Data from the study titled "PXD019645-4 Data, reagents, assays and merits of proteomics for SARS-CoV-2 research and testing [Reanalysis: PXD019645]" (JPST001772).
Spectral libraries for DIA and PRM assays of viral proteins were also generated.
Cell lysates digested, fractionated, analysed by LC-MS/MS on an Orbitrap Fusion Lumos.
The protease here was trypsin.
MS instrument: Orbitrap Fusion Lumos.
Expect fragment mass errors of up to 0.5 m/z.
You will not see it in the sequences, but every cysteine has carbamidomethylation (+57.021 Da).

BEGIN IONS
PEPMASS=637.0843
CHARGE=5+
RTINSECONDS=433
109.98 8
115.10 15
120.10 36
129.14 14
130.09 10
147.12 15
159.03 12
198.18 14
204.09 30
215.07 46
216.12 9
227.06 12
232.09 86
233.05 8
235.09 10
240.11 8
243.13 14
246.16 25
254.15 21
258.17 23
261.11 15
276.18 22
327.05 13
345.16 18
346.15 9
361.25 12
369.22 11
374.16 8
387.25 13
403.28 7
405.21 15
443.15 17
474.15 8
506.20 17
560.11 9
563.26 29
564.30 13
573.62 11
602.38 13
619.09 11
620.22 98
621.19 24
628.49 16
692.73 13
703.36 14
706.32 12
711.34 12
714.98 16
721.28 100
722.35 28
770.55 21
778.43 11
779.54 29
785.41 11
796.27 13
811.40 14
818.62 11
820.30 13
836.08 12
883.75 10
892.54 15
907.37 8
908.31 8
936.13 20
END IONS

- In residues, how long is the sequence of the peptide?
  The peptide has 29 residues.

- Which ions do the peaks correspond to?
  147.12: y1 +K
276.18: y2 +E
405.21: y3 +E
506.20: y4 +T
563.26: y5 +G
620.22: y6 +G
721.28: y7 +T
361.25: y7++
820.30: y8 +V
907.37: y9 +S
232.09: b2 +AC
345.16: b3 +L
474.15: b4 +E
129.14: y1-H2O
258.17: y2-H2O
204.09: a2
703.36: y7-H2O or a7
109.98: Imm-H
120.10: Imm-F
564.30: y5 iso1
621.19: y6 iso1
722.35: y7 iso1

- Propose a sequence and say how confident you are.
    ACLEGSINEHSAHCPHTPEFSVTGGTEEK - 99%

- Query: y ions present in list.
  y1, y2, y3, y4, y5, y6, y7, y8 and y9.

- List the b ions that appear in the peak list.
  b2, b3 and b4.